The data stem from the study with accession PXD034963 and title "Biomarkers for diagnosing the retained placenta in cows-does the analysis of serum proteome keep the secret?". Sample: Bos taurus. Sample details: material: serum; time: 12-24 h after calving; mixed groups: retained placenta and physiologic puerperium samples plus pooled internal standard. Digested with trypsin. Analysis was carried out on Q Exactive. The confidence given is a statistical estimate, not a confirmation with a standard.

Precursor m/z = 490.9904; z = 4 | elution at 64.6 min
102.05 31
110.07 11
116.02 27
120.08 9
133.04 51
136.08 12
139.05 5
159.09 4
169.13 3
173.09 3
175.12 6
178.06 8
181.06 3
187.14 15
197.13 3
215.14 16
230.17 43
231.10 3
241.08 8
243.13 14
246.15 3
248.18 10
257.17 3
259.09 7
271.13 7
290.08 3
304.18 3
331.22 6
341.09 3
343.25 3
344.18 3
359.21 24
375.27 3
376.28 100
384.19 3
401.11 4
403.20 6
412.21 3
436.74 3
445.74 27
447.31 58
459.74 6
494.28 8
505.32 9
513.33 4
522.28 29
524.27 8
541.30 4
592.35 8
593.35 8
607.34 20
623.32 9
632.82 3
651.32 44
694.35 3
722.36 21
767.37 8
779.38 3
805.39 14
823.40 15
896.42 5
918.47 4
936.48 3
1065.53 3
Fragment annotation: y1 (376.28), y2 (447.31), y3 (607.34), y3++ (304.18), y4 (767.37), y4++ (384.19), y5 (896.42), b1 (359.21), b2 (522.28), b3 (651.32), b4 (722.36), b5 (823.40), b6 (936.48), b7 (1065.53), b5-H2O (805.39), b6-H2O (918.47), a1 (331.22), a2 (494.28), a3 (623.32), int. AT (173.09), int. TL-CO (187.14), int. TL-H2O (197.13), int. TL (215.14), int. EE-CO (231.10), int. EE-H2O (241.08), int. LE (243.13), int. EE (259.09), int. EC[+57.0215] (290.08), int. TLE (344.18), imm(E) (102.05), imm(C(cam)) (133.04), imm(Y) (136.08), intact tag (230.17)
Peptide: [+229.1629]-EYEATLEEC[+57.0215]C[+57.0215]AK[+229.1629]
Confidence: almost certain
Other contenders: nothing close
Modifications: a TMT 6/10/11-plex tag on the N-terminus, carbamidomethylation on C9, carbamidomethylation on C10 and a TMT 6/10/11-plex tag on K12
Precursor mass error: +0.1 ppm
Bond coverage: 11 of 11
Protein match: Albumin (ALB, P02769)